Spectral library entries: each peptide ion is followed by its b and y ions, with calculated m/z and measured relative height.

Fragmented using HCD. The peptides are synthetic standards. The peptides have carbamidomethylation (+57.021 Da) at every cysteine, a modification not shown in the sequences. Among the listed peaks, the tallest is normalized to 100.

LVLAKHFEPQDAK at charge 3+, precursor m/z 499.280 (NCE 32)
147.113	27	y1
213.160	45	b2
218.150	47	y2
231.121	7	y4^2
279.648	2	y5^2
326.244	3	b3
333.177	8	y3
461.235	5	y4
469.777	2	b8^2
486.233	34	y8^2
550.280	23	y9^2
558.288	40	y5
585.799	25	y10^2
639.846	4	b11^2
642.341	100	y11^2
687.331	12	y6
691.875	23	y12^2
834.399	18	y7
938.546	3	b8
971.458	20	y8

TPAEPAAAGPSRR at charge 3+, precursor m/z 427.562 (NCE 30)
175.119	19	y1
199.108	9	b2
270.145	7	b3
286.667	2	y5^2
357.704	3	y7^2
393.222	8	y8^2
399.187	5	b4
441.749	100	y9^2
506.270	33	y10^2
541.789	84	y11^2
590.315	17	y12^2
714.401	2	y7

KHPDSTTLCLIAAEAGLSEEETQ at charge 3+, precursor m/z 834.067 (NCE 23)
147.076	100	y1
248.124	26	y2
266.161	6	b2
440.730	7	b8^2
520.745	28	b9^2
577.287	76	b10^2
633.829	100	b11^2
666.321	5	b6
669.348	58	b12^2
704.866	52	b13^2
767.368	6	b7
769.388	53	b14^2
804.906	64	b15^2
880.452	9	b8
889.959	38	b17^2
933.475	19	b18^2
997.996	13	b19^2
1040.483	6	b9
1062.518	27	b20^2
1127.039	53	b21^2
1153.567	14	b10
1177.563	60	b22^2
1234.543	7	y12

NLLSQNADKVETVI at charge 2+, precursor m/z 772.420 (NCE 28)
132.102	11	y1
228.134	100	b2
231.170	36	y2
332.218	9	y3
341.218	83	b3
428.250	18	b4
492.759	13	b9^2
542.293	16	b10^2
556.309	7	b5
606.815	28	b11^2
657.338	46	b12^2
706.873	7	b13^2
715.398	7	y13^2
741.389	17	b7
856.416	19	b8
984.511	17	b9
988.531	18	y9
1083.579	30	b10
1116.589	12	y10
1203.622	54	y11
1212.622	35	b11
1313.670	35	b12
1316.706	15	y12

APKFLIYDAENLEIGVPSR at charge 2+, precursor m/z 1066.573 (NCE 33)
169.097	13	b2
175.119	7	y1
262.151	2	y2
297.192	22	b3
359.204	41	y3
444.261	40	b4
515.294	21	y5
557.345	39	b5
628.378	23	y6
670.429	36	b6
757.420	13	y7
833.492	8	b7
870.504	6	y8
948.519	5	b8
982.528	2	y17^2
984.547	17	y9
1019.556	2	b9
1031.054	2	y18^2
1113.590	15	y10
1184.627	58	y11
1262.642	3	b11
1299.654	43	y12
1462.717	100	y13
1575.801	53	y14
1688.885	36	y15
1835.954	22	y16
1964.049	4	y17

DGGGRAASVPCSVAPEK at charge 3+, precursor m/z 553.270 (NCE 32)
147.113	7	y1
173.056	2	b2
187.108	1	y3^2
276.155	2	y2
293.141	1	b7^2
336.657	3	b8^2
373.208	30	y3
386.191	1	b9^2
395.692	1	y7^2
434.717	1	b10^2
443.200	1	b5
444.218	100	y8^2
493.752	1	y9^2
514.237	1	b6
543.314	6	y5
585.274	5	b7
630.346	26	y6
672.306	46	b8
743.378	45	y15^2
771.374	68	b9
790.376	24	y7
887.429	48	y8
1028.458	1	b11
1115.490	1	b12

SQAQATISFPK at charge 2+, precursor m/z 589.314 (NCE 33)
147.113	8	y1
216.098	100	b2
244.166	66	y2
287.135	28	b3
391.234	21	y3
415.194	4	b4
446.250	1	y8^2
478.266	29	y4
486.231	2	b5
587.278	1	b6
591.350	12	y5
692.398	23	y6
763.435	37	y7
891.493	20	y8
962.531	48	y9

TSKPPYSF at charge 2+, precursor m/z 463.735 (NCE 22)
166.086	80	y1
189.087	44	b2
253.118	87	y2
256.147	2	b5^2
317.182	9	b3
337.679	4	b6^2
369.695	1	y6^2
381.195	17	b7^2
413.211	2	y7^2
414.235	2	b4
416.182	3	y3
511.287	3	b5
513.234	4	y4
610.287	72	y5
674.351	67	b6
738.382	100	y6
761.383	64	b7
825.414	50	y7

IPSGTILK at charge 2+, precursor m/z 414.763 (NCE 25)
147.113	3	y1
211.144	4	b2
260.197	1	y2
298.176	1	b3
309.695	1	y6^2
355.198	1	b4
358.221	100	y7^2
373.281	1	y3
456.245	2	b5
474.329	1	y4
531.350	2	y5
569.329	2	b6
618.382	12	y6
682.413	1	b7
715.435	20	y7